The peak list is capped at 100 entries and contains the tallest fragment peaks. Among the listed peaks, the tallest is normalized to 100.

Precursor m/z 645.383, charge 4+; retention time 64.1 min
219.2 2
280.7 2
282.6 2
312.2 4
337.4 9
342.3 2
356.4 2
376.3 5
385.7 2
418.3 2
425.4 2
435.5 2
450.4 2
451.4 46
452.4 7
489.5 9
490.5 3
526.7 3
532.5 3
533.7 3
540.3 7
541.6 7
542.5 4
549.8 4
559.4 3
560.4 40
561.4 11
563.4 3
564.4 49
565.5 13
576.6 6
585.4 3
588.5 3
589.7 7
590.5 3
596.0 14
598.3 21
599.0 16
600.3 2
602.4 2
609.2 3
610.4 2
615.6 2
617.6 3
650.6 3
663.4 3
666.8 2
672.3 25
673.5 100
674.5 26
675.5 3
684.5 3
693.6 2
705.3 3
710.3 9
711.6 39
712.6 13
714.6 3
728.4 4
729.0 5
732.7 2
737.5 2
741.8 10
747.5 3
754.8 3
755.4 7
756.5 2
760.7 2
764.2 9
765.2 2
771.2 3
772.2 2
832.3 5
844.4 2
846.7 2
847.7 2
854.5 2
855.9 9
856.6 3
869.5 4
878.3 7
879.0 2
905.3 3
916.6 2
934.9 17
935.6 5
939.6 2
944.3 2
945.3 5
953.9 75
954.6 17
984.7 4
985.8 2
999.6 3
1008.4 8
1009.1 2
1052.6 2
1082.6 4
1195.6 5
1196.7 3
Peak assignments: 451.4 y(1)+; 564.4 y(2)+; 711.6 y(3)+; 1052.6 y(6)+; 741.8 y(10)++; 855.9 y(12)++; 953.9 y(14)++; 376.3 b(1)+; 489.5 b(2)+; 560.4 b(3)+; 673.5 b(4)+; 337.4 b(4)++; 984.7 b(7)+; 764.2 b(12)++; 934.9 b(15)++; 532.5 a(3)+; 452.4 y(1)+ isotope; 490.5 b(2)+ isotope; 561.4 b(3)+ isotope; 565.5 y(2)+ isotope; 674.5 b(4)+ isotope; 712.6 y(3)+ isotope; 985.8 b(7)+ isotope
Potential peptides:
1. (itraq8)-AIAIPVDLDSQVNNLFLK(itraq8) (99%)
Chemical formula: C104[13C]14H196N28[15N]2O33
Share of listed intensity explained: 60%
Bonds covered: 11 of 17
From protein: Inositol 1,4,5-trisphosphate-gated calcium channel ITPR1 (Itpr1, P29994)
Residues: 1548-1565
Precursor neutral mass: 2577.503 Da
Order not fixed by the main ion series: P5-V6, D9-V12, N13-L15

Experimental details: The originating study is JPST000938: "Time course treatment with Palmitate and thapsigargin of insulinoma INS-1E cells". Sampled organism(s): Rattus rattus. Recorded for this sample: material: INS-1E insulinoma cells; strain: INS-1E. enzyme=trypsin. The fragmentation method was CID, and the measurements were made on LTQ Orbitrap Velos. The fragment scans are low resolution (about ±0.5 m/z).